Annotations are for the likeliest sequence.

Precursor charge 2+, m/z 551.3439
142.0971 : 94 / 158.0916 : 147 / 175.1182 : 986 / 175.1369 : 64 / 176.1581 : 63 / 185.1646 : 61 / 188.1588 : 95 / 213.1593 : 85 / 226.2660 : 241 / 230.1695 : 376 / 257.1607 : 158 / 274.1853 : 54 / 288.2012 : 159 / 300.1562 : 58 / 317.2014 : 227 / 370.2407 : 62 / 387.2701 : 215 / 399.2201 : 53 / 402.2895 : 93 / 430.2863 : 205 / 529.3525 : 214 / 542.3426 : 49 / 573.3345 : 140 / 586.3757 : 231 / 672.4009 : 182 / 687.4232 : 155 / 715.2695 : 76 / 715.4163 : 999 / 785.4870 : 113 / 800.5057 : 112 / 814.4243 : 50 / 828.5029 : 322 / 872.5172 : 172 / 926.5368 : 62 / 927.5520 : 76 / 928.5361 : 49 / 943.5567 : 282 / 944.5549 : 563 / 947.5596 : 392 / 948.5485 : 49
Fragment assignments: b5 = 715.4163 | y1 = 175.1182 | whole tag = 230.1695 | b6 = 828.5029 | b4 = 586.3757 | b1 = 317.2014 | y3 = 387.2701 | b3 = 529.3525 | b2 = 430.2863 | y6 = 672.4009 | y2-NH3 = 257.1607 | a5 = 687.4232 | y1-NH3 = 158.0916 | y5 = 573.3345 | y7 = 785.4870 | a6 = 800.5057 | a2 = 402.2895 | int. IV = 213.1593 | y3-NH3 = 370.2407 | int. IV-CO = 185.1646 | int. GEI = 300.1562 | y2 = 274.1853 | int. IVGE = 399.2201 | parent-H2O^2 = 542.3426
Peptide call: [TMT6plex]-SIVGEIVR (confident)
Chemical formula: C46[13C]4H89N12[15N]O14 | Monoisotopic mass: 1100.6756 Da | Mass error: -2.2 ppm | Share of listed intensity explained: 68% | Bonds covered: 7 of 7 | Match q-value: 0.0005 | Order not shown by the fragments: none

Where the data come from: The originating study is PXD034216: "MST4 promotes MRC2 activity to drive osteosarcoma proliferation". Sample species: Homo sapiens. Experimental condition: strain: SaOS-2; material: osteosarcoma cells; tmt mix: MST4 overexpression and empty vector control, three replicates each. Digested with trypsin. Fragmentation: HCD; instrument: Orbitrap Fusion.